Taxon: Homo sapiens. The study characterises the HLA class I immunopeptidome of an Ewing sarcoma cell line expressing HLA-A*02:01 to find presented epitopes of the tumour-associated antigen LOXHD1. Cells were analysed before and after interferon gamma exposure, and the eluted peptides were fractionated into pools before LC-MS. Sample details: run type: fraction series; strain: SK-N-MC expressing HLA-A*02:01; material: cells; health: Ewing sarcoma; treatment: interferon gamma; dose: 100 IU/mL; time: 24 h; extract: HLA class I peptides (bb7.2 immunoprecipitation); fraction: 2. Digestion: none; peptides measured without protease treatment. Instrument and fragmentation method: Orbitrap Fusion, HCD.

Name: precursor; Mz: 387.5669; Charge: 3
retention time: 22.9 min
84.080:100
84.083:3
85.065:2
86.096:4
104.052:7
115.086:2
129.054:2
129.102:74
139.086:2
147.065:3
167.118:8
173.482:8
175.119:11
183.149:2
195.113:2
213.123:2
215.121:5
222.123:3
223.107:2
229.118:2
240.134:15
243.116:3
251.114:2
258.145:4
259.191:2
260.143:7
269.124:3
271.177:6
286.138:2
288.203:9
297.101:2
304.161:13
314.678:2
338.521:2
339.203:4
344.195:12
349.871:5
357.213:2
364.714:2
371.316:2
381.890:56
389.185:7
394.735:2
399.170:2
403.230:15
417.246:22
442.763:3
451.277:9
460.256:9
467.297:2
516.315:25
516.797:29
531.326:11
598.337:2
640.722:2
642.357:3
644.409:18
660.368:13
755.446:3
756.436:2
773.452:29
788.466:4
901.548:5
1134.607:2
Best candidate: KMKEKVERI (firm)
Modified residues: none
Elemental formula: C50H93N15O14S
Intensity explained: 56%
Backbone bonds with an ion: 7 of 8
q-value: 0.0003
Neutral mass: 1159.679 Da
Identified fragments: 84.080 immonium K-NH3 | 86.096 immonium L/I | 104.052 immonium M | 243.116 b2-NH3 | 260.143 b2 | 271.177 y2-NH3 | 288.203 y2 | 314.678 b5-NH3++ | 339.203 EKV-H2O internal | 357.213 EKV internal | 381.890 precursor-NH3+++ | 389.185 MKE internal | 417.246 y3 | 442.763 y7-NH3++ | 451.277 y7++ | 516.315 y4 | 516.797 y8++ | 644.409 y5 | 755.446 y6-H2O | 773.452 y6 | 901.548 y7